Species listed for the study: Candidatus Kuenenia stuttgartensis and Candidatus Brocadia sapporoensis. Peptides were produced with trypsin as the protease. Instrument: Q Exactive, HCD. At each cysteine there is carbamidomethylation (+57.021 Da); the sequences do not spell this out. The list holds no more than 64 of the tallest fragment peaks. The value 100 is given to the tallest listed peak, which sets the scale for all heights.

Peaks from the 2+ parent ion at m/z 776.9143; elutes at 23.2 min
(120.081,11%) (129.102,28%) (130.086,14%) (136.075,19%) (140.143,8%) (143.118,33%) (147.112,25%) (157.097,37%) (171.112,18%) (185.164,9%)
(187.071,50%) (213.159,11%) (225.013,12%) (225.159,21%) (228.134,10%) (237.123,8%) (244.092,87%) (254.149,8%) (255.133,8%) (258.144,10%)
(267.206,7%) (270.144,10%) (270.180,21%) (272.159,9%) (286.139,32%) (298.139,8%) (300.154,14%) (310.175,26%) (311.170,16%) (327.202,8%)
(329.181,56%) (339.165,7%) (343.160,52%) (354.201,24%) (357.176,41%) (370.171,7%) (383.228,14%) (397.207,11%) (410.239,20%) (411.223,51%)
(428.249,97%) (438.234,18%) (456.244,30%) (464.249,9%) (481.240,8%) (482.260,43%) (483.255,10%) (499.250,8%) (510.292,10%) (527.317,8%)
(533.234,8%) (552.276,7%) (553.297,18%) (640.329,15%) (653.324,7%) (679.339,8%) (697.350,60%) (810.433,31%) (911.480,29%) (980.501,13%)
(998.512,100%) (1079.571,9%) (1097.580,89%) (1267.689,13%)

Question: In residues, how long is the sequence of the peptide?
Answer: 16 residues long.

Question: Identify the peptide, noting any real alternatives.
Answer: VGEGIVSTIGSAATYK
Confidence in the match: 99%
Other contenders: -

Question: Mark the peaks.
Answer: y10+ at 998.512, a5+ at 428.249, y11+ at 1097.580, internal GEG at 244.092, y7+ at 697.350, internal IGSA at 329.181, b4+ at 343.160, y3+ at 411.223, internal GE at 187.071, y4+ at 482.260, internal GEGI at 357.176, b2+ at 157.097, internal GI-CO at 143.118, b3+ at 286.139, y8+ at 810.433, b5+ at 456.244, y9+ at 911.480, a2+ at 129.102, y2+ at 310.175, y1+ at 147.112, internal GIV at 270.180, Imm-Y at 136.075, internal GI at 171.112, b5-H2O+ at 438.234, y5+ at 553.297, y6+ at 640.329, internal EGI at 300.154, y1-NH3+ at 130.086, y10-H2O+ at 980.501, y13+ at 1267.689, y8-NH3++ at 397.207, internal IV at 213.159, a3+ at 258.144, internal IV-CO at 185.164, y4-H2O+ at 464.249, internal TIG at 272.159, y11-H2O+ at 1079.571, internal TIG-H2O at 254.149, y7-H2O+ at 679.339

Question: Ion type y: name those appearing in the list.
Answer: y1, y2, y3, y4, y5, y6, y7, y8, y9, y10, y11 and y13.

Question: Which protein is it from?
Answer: Flotillin-like protein FloA (floA, A0A6G7GWM8, Kuenenia stuttgartiensis), residues 191 to 206.

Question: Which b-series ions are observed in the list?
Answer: b2, b3, b4 and b5.

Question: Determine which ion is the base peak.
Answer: m/z 998.512 is identified as y10+, representing the last 10 residues (STIGSAATYK), charge 1+.